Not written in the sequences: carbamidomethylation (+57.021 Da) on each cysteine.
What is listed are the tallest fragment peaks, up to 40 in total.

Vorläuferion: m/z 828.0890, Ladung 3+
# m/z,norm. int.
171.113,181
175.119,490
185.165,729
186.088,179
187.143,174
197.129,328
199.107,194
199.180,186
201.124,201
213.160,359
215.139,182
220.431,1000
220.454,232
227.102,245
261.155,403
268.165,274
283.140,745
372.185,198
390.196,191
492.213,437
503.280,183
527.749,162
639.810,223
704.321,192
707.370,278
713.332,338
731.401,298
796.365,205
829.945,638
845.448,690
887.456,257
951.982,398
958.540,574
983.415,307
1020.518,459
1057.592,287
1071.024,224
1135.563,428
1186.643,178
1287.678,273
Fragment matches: 185.165: a2, 845.448: y8, 958.540: y9, 175.119: y1, 1020.518: y18(2+), 492.213: b8(2+), 1135.563: y20(2+), 951.982: y17(2+), 213.160: b2, 713.332: b12(2+), 197.129: int(IT-H2O), 983.415: b8, 731.401: y7, 1057.592: y10, 1287.678: y12, 887.456: y16(2+), 1071.024: y19(2+), 639.810: b11-H2O(2+), 372.185: int(NSAV), 704.321: b12-H2O(2+), 215.139: int(IT), 171.113: int(AV), 1186.643: y11, 187.143: int(IT-CO)
First choice: VLETHEDHVITEVLNSAVIGER with a sodium ion in place of a proton (+21.982 Da) (unlocalised), probability 0.90
Species: Plasmodium falciparum

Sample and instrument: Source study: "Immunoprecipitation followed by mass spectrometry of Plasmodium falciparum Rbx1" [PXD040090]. Sample species: Plasmodium falciparum 3D7. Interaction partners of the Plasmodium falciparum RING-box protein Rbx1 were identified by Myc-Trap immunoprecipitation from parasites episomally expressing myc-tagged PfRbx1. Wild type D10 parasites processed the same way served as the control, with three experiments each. Sample details: genotype: episomal PfRbx1-myc expression; treatment: Myc-Trap immunoprecipitation; extract: anti-Myc immunoprecipitate eluate. Proteins were cut into peptides with trypsin. Acquisition details: instrument Q Exactive HF, fragmentation HCD.